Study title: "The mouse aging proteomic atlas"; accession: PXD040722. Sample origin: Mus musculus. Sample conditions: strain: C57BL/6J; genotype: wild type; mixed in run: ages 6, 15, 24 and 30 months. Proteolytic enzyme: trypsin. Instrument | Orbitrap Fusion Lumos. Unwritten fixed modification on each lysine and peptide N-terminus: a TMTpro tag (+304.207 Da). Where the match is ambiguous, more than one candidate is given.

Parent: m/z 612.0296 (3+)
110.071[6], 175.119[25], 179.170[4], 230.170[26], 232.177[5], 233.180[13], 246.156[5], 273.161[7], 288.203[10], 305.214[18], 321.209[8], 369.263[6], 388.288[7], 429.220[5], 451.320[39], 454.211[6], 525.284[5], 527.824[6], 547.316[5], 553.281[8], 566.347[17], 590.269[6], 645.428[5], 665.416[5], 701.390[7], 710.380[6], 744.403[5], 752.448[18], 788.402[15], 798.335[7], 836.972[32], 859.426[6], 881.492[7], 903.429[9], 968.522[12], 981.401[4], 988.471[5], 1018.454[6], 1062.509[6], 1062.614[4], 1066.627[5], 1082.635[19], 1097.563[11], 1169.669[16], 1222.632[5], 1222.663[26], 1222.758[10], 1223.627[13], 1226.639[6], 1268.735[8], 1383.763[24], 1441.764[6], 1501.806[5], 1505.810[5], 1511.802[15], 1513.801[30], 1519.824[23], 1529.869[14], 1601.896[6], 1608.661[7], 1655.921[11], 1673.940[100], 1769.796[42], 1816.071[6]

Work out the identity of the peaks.
tag ion = 305.214; b(1)++ = 369.263; y(1) = 451.320; y(2) = 566.347; y(3) = 665.416; y(4) = 752.448; y(5) = 881.492; y(6) = 968.522; b(4) = 1082.635; y(7) = 1097.563; b(5) = 1169.669; b(6) = 1268.735; b(7) = 1383.763

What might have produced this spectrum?
1. KESESVDK: 99%

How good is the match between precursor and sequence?
Referenced to the computed m/z of 612.0295, the error is +0.2 ppm.